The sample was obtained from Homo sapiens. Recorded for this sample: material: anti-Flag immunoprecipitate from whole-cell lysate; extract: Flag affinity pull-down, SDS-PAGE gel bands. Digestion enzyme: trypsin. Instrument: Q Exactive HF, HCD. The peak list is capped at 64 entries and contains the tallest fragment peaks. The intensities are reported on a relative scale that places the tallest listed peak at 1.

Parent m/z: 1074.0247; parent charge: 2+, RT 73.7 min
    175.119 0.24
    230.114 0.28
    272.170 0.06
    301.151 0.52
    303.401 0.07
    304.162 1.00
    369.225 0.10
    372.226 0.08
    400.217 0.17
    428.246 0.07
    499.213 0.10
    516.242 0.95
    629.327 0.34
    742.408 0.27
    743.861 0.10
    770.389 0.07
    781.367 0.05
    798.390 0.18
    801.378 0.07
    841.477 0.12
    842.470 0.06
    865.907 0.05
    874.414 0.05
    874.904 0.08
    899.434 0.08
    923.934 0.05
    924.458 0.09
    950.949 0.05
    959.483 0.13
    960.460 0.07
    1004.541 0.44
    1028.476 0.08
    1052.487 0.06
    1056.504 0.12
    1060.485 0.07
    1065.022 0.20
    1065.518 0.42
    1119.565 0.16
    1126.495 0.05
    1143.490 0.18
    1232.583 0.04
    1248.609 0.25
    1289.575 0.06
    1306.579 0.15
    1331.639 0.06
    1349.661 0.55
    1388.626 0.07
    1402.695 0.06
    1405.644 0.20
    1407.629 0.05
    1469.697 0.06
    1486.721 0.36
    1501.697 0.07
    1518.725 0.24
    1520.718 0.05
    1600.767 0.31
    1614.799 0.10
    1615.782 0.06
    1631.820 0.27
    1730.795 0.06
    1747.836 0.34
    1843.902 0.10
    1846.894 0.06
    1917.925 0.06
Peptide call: TQAVFNHTEDYVLLPDER
ID confidence: 0.99
Calculated monoisotopic mass: 2146.0331 Da
Precursor mass error: +0.8 ppm
Matched intensity: 86%
Bond coverage: 15 of 17
Protein match: Cleavage stimulation factor subunit 1 (CSTF1, Q05048)
Protein positions: 357-374
Order taken from the database: T1-Q2, P15-D16
What each peak is:
  175.119 y1
  230.114 b2
  301.151 b3
  304.162 y2
  372.226 a4
  400.217 b4
  499.213 y4-NH3
  516.242 y4
  629.327 y5
  742.408 y6
  743.861 y12++
  781.367 b7-NH3
  798.390 b7
  841.477 y7
  865.907 y14-NH3++
  874.414 y14++
  899.434 b8
  950.949 y16-NH3++
  959.483 y16++
  1004.541 y8
  1028.476 b9
  1065.022 prec-H2O++
  1065.518 prec-NH3++
  1119.565 y9
  1126.495 b10-NH3
  1248.609 y10
  1306.579 b11
  1331.639 y11-H2O
  1349.661 y11
  1388.626 b12-NH3
  1405.644 b12
  1469.697 y12-NH3
  1486.721 y12
  1501.697 b13-NH3
  1518.725 b13
  1600.767 y13
  1614.799 b14-NH3
  1631.820 b14
  1730.795 y14-NH3
  1747.836 y14
  1843.902 b16
  1846.894 y15
  1917.925 y16